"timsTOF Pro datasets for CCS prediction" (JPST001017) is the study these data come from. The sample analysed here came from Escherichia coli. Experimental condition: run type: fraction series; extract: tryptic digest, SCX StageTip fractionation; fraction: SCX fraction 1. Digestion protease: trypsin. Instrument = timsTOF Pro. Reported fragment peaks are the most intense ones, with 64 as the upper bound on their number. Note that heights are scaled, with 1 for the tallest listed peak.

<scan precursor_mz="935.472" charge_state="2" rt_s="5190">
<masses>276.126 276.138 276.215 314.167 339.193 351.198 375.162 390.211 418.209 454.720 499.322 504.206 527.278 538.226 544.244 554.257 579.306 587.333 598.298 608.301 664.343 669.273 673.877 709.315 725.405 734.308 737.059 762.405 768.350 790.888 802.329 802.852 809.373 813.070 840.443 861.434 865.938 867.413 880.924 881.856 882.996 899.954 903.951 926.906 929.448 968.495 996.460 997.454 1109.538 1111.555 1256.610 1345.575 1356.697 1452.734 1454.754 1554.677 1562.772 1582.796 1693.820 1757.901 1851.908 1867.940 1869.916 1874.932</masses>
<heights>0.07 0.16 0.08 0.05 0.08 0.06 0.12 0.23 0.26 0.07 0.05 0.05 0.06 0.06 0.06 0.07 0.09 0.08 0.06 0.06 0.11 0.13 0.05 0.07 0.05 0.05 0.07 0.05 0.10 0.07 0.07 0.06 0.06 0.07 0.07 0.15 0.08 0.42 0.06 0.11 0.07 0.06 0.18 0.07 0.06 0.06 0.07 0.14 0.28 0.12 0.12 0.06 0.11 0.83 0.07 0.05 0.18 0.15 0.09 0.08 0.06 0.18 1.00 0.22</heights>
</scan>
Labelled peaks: y4 = 554.257 | y5 +D = 669.273 | y6 +V = 768.350 | y7 +V = 867.413 | y8 +E = 996.460 | y9 +L = 1109.538 | y10 +F = 1256.610 | y12 +PV = 1452.734 | y13^2 +Q = 790.888 | y15^2 +AF = 899.954 | b4 = 418.209 | y13-H2O = 1562.772 | a4 = 390.211
Assignment: AAFQPVFLEVVDESYR [very high, 99%]
Formula: C87H128N20O26; Theoretical neutral mass: 1868.9309 Da; Bonds covered: 10 of 15; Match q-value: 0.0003; Protein's organism: Escherichia coli